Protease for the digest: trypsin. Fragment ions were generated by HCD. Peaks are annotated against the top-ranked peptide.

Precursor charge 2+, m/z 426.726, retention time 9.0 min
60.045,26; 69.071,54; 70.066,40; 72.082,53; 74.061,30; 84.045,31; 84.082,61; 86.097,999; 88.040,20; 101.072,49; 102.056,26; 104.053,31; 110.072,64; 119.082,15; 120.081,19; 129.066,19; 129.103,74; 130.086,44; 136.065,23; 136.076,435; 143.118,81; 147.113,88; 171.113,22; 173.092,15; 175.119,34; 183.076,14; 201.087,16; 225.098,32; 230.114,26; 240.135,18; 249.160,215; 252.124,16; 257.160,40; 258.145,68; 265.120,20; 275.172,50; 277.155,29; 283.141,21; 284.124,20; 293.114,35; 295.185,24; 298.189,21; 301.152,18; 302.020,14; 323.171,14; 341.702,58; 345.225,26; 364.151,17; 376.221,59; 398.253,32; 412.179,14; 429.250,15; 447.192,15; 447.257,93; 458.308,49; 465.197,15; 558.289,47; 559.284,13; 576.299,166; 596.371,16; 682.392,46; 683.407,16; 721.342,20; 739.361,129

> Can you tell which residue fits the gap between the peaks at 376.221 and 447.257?
The match is alanine (A): gap 71.036, residue mass 71.037.

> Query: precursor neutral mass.
851.437 Da [(m/z − 1.00728) × 2].

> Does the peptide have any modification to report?
Nope.

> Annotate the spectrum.
m/z 74.06: immonium T
m/z 84.05: immonium E-H2O
m/z 84.08: immonium K-NH3
m/z 86.10: immonium L/I
m/z 101.07: immonium Q
m/z 102.06: immonium E
m/z 129.10: y1-H2O
m/z 130.09: y1-NH3
m/z 136.08: immonium Y
m/z 147.11: y1
m/z 173.09: internal-AT
m/z 183.08: internal-EA-H2O
m/z 201.09: internal-EA
m/z 230.11: internal-TQ
m/z 249.16: a2
m/z 257.16: y2-H2O
m/z 258.15: y2-NH3
m/z 265.12: internal-YE-CO
m/z 275.17: y2
m/z 277.16: b2
m/z 283.14: internal-ATQ-H2O
m/z 293.11: internal-YE
m/z 301.15: internal-ATQ
m/z 364.15: internal-YEA
m/z 376.22: y3
m/z 429.25: y4-H2O
m/z 447.26: y4
m/z 465.20: internal-YEAT
m/z 558.29: y5-H2O
m/z 576.30: y5
m/z 739.36: y6

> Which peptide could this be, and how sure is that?
#1 IYEATQK [99%]